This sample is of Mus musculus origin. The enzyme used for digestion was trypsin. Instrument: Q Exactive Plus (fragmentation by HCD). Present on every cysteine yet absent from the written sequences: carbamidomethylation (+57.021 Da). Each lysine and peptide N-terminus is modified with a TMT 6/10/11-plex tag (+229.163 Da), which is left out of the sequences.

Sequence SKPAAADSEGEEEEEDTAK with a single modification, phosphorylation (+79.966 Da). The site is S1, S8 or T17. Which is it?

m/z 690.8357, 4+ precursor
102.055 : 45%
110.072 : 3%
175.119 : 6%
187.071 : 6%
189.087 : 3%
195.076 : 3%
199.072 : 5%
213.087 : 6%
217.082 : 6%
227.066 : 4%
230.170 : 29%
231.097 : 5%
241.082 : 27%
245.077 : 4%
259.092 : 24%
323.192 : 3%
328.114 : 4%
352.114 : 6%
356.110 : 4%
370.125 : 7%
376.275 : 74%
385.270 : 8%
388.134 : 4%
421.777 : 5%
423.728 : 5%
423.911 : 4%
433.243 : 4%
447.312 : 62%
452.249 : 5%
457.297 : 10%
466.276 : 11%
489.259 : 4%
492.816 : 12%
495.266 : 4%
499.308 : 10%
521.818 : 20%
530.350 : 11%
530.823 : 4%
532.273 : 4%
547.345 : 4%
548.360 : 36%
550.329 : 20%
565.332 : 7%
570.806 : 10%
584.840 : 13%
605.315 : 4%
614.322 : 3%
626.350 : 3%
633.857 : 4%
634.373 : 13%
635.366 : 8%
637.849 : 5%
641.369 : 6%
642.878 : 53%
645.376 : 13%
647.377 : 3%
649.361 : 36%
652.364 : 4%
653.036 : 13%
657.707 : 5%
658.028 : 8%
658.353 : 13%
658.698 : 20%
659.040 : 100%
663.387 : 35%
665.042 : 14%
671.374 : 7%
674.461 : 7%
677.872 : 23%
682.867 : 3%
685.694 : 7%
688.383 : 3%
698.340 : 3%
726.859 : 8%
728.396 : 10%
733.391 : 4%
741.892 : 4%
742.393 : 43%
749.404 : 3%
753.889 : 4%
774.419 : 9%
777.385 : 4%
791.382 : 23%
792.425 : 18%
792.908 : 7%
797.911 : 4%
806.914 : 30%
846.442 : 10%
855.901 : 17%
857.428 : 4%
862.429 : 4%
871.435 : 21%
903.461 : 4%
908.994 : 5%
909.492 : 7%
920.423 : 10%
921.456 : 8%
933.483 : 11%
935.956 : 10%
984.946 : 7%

Evidence: b5(2+) at 457.297, b6(2+) at 492.816 and b7(2+) at 550.329. Fits S8. Does not fit S1. The signal assigned to y3 at 548.360, y4 at 663.387 and b11(2+) at 791.382 is compatible with S8 and not with T17. site: S8 | peptide: SKPAAADS(+79.97)EGEEEEEDTAK.

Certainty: confident, 99%
Interpreted peaks:
ion	m/z
y1	376.28
y2	447.31
y3	548.36
y4	663.39
y5	792.43
b2	674.46
b4(2+)	421.78
b5(2+)	457.30
b6(2+)	492.82
b7(2+)	550.33
b10(2+)	726.86
b11(2+)	791.38
b12(2+)	855.90
b13(2+)	920.42
b14(2+)	984.95
y3-H2O	530.35
y4-H2O	645.38
y4-H2O(2+)	323.19
y5-H2O	774.42
y6-H2O	903.46
b8-H3PO4(2+)	584.84
b9-H3PO4(2+)	649.36
b10-H3PO4(2+)	677.87
b11-H3PO4(2+)	742.39
b12-H3PO4(2+)	806.91
b13-H3PO4(2+)	871.44
b14-H3PO4(2+)	935.96
internal-AD	187.07
internal-DT-CO	189.09
internal-DT-H2O	199.07
internal-DT	217.08
internal-ED-H2O	227.07
internal-EE-CO	231.10
internal-EE-H2O	241.08
internal-ED	245.08
internal-EE	259.09
internal-EEE-H2O	370.13
internal-EEE	388.13
imm E	102.06
tag ion	230.17